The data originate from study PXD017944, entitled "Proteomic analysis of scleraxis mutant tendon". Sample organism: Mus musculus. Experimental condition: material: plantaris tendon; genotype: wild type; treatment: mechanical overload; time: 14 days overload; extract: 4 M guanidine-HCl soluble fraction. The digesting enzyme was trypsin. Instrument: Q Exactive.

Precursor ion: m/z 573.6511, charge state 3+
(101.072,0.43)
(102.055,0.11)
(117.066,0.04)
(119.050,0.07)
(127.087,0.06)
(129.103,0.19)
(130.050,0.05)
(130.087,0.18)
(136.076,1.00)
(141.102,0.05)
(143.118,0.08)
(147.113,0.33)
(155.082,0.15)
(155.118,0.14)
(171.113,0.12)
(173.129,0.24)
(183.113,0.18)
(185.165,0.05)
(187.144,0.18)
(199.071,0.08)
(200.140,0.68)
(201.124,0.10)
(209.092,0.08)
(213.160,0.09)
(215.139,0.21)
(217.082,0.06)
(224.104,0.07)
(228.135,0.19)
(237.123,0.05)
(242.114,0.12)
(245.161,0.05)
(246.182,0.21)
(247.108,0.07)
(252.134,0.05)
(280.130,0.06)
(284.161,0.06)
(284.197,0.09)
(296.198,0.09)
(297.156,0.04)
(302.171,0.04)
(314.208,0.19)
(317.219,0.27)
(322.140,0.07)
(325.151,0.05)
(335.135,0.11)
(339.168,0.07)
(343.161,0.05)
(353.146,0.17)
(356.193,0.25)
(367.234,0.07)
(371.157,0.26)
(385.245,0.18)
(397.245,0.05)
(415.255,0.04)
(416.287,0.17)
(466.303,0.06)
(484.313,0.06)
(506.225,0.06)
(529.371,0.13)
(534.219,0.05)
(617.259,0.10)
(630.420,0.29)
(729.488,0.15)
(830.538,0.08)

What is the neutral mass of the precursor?
1717.931 Da, obtained as 3 × (m/z − 1.00728).

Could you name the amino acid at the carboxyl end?
The residue is lysine (K).

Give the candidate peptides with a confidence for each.
NLQPGSEYTVTLVAVK (99%)

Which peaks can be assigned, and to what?
* 101.072 = immonium Q
* 102.055 = immonium E
* 127.087 = internal PG-CO
* 129.103 = y1-H2O
* 130.087 = y1-NH3
* 136.076 = immonium Y
* 143.118 = internal VA-CO
* 147.113 = y1
* 155.082 = internal PG
* 171.113 = internal VA
* 173.129 = internal TV-CO
* 183.113 = internal TV-H2O
* 185.165 = internal LV-CO
* 187.144 = internal TL-CO
* 199.071 = internal SE-H2O
* 200.140 = a2
* 201.124 = internal TV
* 213.160 = internal LV
* 215.139 = internal TL
* 217.082 = internal SE
* 224.104 = internal PGS-H2O
* 228.135 = b2
* 242.114 = internal PGS
* 246.182 = y2
* 284.161 = internal TVT-H2O
* 284.197 = internal LVA
* 296.198 = internal VTL-H2O
* 302.171 = internal TVT
* 314.208 = internal VTL
* 317.219 = y3
* 339.168 = b3-NH3
* 356.193 = b3
* 371.157 = internal PGSE
* 385.245 = internal TLVA
* 415.255 = internal TVTL
* 416.287 = y4
* 529.371 = y5
* 534.219 = internal PGSEY
* 630.420 = y6
* 729.488 = y7
* 830.538 = y8